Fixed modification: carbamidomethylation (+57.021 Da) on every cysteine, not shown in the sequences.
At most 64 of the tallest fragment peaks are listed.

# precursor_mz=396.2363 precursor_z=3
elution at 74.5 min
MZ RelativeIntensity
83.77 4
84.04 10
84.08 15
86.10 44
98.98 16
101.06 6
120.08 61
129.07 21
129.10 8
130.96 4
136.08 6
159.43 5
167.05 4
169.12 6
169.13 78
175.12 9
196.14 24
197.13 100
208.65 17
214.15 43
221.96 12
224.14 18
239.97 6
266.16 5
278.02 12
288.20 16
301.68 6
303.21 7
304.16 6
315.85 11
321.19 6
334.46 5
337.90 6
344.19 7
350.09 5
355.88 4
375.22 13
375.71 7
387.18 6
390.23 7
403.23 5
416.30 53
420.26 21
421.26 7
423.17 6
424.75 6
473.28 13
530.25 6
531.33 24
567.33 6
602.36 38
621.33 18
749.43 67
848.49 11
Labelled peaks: {"84.04": "imm(Q-NH3)", "84.08": "imm(K-NH3)", "86.10": "imm(L/I)", "120.08": "imm(F)", "129.10": "y1-H2O", "169.13": "int(PV-CO)", "197.13": "int(PV)", "208.65": "y3 2+", "214.15": "a2", "224.14": "b2-H2O", "266.16": "y4 2+", "301.68": "y5 2+", "303.21": "y2", "315.85": "y8 3+", "321.19": "b3-H2O", "344.19": "int(PVF)", "375.22": "y6 2+", "390.23": "prec-H2O 3+", "416.30": "y3", "420.26": "b4-H2O", "424.75": "y7 2+", "473.28": "y8 2+", "531.33": "y4", "567.33": "b5-H2O", "602.36": "y5", "749.43": "y6", "848.49": "y7"}
Hits: {"QIPVFADLRK": 0.99}
PTMs: none; Theoretical neutral mass: 1185.6870 Da; Error: +0.1 ppm; Bond coverage: 7 of 9; From protein: Hydrolase (BATR1942_04540, A0ABM5LW32); Precursor neutral mass: 1185.687 Da

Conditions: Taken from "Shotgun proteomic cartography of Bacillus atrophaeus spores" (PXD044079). The sample material stems from Bacillus atrophaeus ATCC 9372. Sample conditions: strain: ATCC 9372; material: spores; extract: SDS-PAGE single band, trypsin digest. Cleavage enzyme: trypsin. For these measurements the instrument was Q Exactive HF.